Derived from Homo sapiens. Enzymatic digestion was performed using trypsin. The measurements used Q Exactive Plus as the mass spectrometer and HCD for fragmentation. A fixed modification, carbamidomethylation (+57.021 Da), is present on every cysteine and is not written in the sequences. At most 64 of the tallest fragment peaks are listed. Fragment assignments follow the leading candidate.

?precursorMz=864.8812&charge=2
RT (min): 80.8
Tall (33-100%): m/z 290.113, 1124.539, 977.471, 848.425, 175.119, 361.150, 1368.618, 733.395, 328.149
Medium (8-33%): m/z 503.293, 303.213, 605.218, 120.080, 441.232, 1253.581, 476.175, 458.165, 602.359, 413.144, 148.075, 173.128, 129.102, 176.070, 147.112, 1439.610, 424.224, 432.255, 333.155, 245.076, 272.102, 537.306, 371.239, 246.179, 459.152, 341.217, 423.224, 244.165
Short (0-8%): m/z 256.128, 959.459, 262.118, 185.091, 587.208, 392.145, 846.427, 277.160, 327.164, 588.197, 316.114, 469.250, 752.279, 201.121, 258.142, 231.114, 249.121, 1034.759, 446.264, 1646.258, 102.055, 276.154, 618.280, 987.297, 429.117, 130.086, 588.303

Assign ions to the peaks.
102.055: imm(E)
120.080: imm(F)
148.075: a_1
175.119: y_1
176.070: b_1
231.114: int(MV)
245.076: int(DE)
258.142: int(EK)
262.118: a_2
272.102: b_2-18
290.113: b_2
303.213: y_2
316.114: int(ADE)
333.155: a_3
361.150: b_3
392.145: int(DEF)
432.255: y_3
458.165: b_4-18
459.152: b_4-17
476.175: b_4
503.293: y_4
587.208: b_5-18
588.197: b_5-17
602.359: y_5
605.218: b_5
733.395: y_6
752.279: b_6
848.425: y_7
959.459: y_8-18
977.471: y_8
1124.539: y_9
1253.581: y_10
1368.618: y_11

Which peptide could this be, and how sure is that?
[Formyl]-FNADEFEDMVAEKR [fairly confident, 90%]

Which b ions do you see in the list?
b1, b2, b3, b4, b5 and b6.